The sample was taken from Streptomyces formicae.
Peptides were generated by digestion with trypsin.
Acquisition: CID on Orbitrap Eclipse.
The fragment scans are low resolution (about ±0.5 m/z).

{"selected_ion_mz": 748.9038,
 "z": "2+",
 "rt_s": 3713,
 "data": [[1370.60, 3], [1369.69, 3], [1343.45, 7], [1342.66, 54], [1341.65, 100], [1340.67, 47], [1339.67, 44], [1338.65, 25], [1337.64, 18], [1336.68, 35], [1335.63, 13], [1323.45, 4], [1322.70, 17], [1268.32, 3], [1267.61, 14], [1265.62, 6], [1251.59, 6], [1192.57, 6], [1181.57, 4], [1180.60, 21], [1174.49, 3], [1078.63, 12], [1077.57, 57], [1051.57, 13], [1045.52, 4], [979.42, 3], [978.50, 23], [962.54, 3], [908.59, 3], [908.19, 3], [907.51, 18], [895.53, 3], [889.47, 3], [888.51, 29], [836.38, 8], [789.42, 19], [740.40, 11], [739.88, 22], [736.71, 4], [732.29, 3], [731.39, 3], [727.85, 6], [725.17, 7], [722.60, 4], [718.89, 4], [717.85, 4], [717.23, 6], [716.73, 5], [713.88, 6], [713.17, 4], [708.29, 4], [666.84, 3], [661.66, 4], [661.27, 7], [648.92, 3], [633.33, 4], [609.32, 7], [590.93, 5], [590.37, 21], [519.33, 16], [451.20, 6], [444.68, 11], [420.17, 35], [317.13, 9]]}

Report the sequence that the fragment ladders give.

The precursor appears at m/z 748.9038 with charge 2+; its neutral mass is 1495.793 Da.

Starting from water plus a proton (19.018), the y series reads from the C-terminus:
y 317.13: +298.11 = a gap, not read here
y 609.32: +292.19 = possibly E + Y
y 708.29: +98.97 = V
y 836.38: +128.09 = Q
y 907.51: +71.13 = A
y 978.50: +70.99 = A
y 1077.57: +99.07 = V
Mass difference, last y ion to MH+: 419.23 = D with the terminal +304.21

b series (read from the N-terminus; start 1.007, a proton):
b1 420.17: +419.16 = D with the terminal +304.21
b2 519.33: +99.16 = V
b3 590.37: +71.04 = A
b4 661.27: +70.90 = A
b5 789.42: +128.15 = Q
b6 888.51: +99.09 = V
b7 1051.57: +163.06 = Y
b8 1180.60: +129.03 = E
b9 1251.59: +70.99 = A
b10 1322.70: +71.11 = A
Step from the last b ion to MH+ less water: 156.09 = R

(+304.21)-DVAAQVYEAAR, calculated mass 1495.796 Da, is the peptide that was matched.

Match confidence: 99%
Annotation: [(1077.57, "y10"), (420.17, "b1"), (888.51, "b6"), (978.50, "y9"), (739.88, "p-H2O²⁺"), (1180.60, "b8"), (590.37, "b3"), (789.42, "b5"), (907.51, "y8"), (1322.70, "b10"), (519.33, "b2"), (1051.57, "b7"), (1078.63, "y10 isotope"), (317.13, "y3"), (836.38, "y7"), (609.32, "y5"), (661.27, "b4"), (1251.59, "b9"), (708.29, "y6"), (1181.57, "b8 isotope"), (633.33, "a4"), (979.42, "y9 isotope")]